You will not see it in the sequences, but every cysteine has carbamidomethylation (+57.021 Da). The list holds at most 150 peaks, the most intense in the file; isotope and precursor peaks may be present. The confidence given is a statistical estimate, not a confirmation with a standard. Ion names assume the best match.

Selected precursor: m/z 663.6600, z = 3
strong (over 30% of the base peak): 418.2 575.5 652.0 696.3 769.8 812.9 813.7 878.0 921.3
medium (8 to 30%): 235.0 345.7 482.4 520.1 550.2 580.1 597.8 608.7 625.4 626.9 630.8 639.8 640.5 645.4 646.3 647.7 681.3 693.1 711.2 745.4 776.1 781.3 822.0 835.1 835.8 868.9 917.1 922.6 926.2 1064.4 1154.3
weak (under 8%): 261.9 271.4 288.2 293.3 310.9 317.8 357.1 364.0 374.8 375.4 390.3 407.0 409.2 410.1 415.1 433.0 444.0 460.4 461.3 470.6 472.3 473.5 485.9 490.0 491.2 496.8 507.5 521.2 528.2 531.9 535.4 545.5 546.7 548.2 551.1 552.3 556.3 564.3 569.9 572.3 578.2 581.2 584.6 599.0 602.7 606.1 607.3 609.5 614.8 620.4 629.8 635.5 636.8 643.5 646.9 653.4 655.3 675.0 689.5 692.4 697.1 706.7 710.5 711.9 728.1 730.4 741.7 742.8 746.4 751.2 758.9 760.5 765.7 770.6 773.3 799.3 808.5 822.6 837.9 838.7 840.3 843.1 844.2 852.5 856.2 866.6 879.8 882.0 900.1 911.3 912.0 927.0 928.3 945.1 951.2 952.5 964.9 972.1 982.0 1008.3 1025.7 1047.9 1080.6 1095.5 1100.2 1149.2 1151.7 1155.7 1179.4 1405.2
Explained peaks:
ion	m/z
y7	835.1
y7++	418.2
y8++	482.4
y10++	575.5
y11++	639.8
y12++	696.3
y14++	813.7
y15++	878.0
y16++	921.3
b2	235.0
b3	364.0
b6	711.2
b7	840.3
b10	1154.3
y11-H2O++	630.8
y15-H2O++	868.9
b5-H2O	580.1
b6-H2O	693.1
b7-H2O	822.0
y13++ or b14++	769.8
b5-H2O M+1	581.2
Sequences that fit:
1. FSESFIEGEKPEGTYIR: confident, 99%
PTMs: none | Elemental formula: C90H133N21O30 | Monoisotopic mass: 1987.9527 Da | Intensity explained: 42% | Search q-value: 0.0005 | From protein: DNA helicase-2/ATP-dependent DNA helicase PcrA (C8U37_11446, A0A2T5IHK1) | Residues: 589-605 | Residues the ladder does not order: S4-F5, G8-E9, P11-R17

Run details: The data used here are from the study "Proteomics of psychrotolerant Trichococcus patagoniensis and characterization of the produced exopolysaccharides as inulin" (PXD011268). Source organism: Trichococcus patagoniensis. The sample: strain: DSM 18806T; material: cells; treatment: growth at 30 °C; extract: French press lysate, in-gel tryptic digest; fraction: gel slice a. Protein cleavage by trypsin. Note that the data were acquired on LTQ Orbitrap with CID fragmentation. Fragment tolerance: 0.5 m/z.